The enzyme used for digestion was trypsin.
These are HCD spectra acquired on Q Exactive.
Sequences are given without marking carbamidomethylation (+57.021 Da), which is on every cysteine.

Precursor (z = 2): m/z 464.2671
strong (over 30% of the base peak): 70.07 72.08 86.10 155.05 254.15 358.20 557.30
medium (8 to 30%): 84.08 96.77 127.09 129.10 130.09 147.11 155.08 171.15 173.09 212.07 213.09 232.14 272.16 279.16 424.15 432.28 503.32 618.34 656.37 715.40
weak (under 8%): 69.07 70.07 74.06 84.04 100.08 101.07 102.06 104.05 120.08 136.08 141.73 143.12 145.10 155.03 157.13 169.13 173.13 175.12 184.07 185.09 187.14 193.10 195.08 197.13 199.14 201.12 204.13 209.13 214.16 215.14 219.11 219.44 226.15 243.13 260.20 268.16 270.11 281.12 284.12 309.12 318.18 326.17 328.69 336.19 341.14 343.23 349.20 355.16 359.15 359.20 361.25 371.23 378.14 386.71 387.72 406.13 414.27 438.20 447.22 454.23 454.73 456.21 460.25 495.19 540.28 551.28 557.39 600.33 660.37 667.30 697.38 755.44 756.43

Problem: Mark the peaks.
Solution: y(1) 175.12, y(2) 232.14, y(4) 460.25, y(5) 557.30, y(5)++ 279.16, y(6) 656.37, y(6)++ 328.69, y(7) 755.44, b(2) 173.09, b(3) 272.16, b(4) 371.23, y(5)-NH3 540.28, b(2)-H2O 155.08, b(3)-H2O 254.15, a(2) 145.10, a(4) 343.23, int. VP-CO 169.13, int. VV-CO 171.15, int. TV-CO 173.13, int. VP 197.13, int. VV 199.14, int. TV 201.12, int. PVE 326.17, imm(P) 70.07, imm(V) 72.08, imm(T) 74.06, imm(E-H2O) 84.04, imm(E) 102.06

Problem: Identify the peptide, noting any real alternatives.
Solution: ATVVPVEGR
Match confidence: high, 99%

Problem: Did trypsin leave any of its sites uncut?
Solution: None present.

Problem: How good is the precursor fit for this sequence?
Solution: Compared with the calculated m/z (464.2665), the error amounts to +1.2 ppm.

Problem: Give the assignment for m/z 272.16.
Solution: m/z 272.16 represents b(3), namely the first 3 residues (ATV), charge 1+.